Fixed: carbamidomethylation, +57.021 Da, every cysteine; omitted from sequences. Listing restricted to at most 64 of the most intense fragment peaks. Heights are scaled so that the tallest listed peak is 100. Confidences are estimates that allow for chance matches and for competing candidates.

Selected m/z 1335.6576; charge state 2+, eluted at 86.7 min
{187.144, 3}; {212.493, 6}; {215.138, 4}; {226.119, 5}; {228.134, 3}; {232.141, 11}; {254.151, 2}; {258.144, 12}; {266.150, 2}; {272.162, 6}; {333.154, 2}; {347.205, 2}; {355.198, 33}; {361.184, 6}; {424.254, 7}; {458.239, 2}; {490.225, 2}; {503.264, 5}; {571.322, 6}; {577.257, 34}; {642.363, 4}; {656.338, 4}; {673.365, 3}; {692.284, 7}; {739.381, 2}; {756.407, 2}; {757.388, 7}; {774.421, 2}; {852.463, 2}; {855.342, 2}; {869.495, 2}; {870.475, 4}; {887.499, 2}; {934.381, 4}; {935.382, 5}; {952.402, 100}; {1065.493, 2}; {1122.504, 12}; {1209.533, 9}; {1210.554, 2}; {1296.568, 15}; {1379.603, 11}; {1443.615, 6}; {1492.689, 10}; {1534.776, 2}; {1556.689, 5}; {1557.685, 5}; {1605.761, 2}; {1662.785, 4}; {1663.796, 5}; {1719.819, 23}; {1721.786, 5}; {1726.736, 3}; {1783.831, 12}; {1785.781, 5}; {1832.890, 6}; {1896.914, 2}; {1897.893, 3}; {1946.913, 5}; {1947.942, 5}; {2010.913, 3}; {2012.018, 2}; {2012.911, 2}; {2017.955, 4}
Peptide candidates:
1) TLGLGFANIGGLLM(+15.99)SEGIP(+15.99)YDSAEGR - very low, 35%
Peak assignments: {"a2": 187.14, "b2": 215.14, "internal-GLG": 228.13, "y2": 232.14, "b3-H2O": 254.15, "b3": 272.16, "internal-FAN": 333.15, "y3": 361.18, "b5-H2O": 424.25, "b6-H2O": 571.32, "b7-H2O": 642.36, "b8-H2O": 756.41, "b8-NH3": 757.39, "b8": 774.42, "b9-H2O": 869.50, "b9-NH3": 870.48, "b9": 887.50, "y11": 1209.53, "y12": 1296.57, "y13-CH4SO": 1379.60, "y13": 1443.62, "y14-CH4SO": 1492.69, "y14": 1556.69, "y14+i": 1557.69, "y17-CH4SO": 1719.82, "y17": 1783.83, "y18": 1896.91, "y19": 2010.91}

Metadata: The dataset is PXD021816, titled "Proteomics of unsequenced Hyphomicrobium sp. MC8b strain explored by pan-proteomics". Species of origin: Hyphomicrobium sp. MC8b. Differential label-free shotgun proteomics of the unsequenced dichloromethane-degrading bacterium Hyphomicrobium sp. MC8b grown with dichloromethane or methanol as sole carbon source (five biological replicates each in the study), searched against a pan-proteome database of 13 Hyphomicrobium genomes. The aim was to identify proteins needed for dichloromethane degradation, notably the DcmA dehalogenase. Conditions of this sample: strain: MC8b; material: cells; medium: mineral minimal medium; time: exponential phase; genome: PRJEB40967. The digesting enzyme was trypsin. Source instrument: Q Exactive HF.